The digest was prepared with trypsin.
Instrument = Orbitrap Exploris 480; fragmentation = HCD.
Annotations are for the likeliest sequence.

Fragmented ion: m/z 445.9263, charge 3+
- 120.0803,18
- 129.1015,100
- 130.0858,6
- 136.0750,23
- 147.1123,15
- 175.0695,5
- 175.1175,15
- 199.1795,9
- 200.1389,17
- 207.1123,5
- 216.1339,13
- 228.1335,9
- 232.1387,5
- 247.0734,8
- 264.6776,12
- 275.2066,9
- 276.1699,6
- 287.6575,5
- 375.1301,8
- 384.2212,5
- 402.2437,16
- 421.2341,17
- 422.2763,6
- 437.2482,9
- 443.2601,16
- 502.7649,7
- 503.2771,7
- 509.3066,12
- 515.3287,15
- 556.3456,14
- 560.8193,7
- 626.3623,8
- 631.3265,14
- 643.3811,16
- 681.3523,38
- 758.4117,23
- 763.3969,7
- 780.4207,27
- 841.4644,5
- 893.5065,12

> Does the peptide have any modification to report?
Yes, this peptide carries carbamidomethylation on D7.

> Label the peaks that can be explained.
imm F (120.0803), y1-H2O (129.1015), y1-NH3 (130.0858), y1 (147.1123), b2 (216.1339), y2 (275.2066), y3 (422.2763), b4 (443.2601), y4 (509.3066), b5 (556.3456), y9^2+ (560.8193), y5 (681.3523), y6-NH3 (763.3969), y6 (780.4207), y7 (893.5065)

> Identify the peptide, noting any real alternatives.
SKNLLVD[+57.0215]SFKK [good]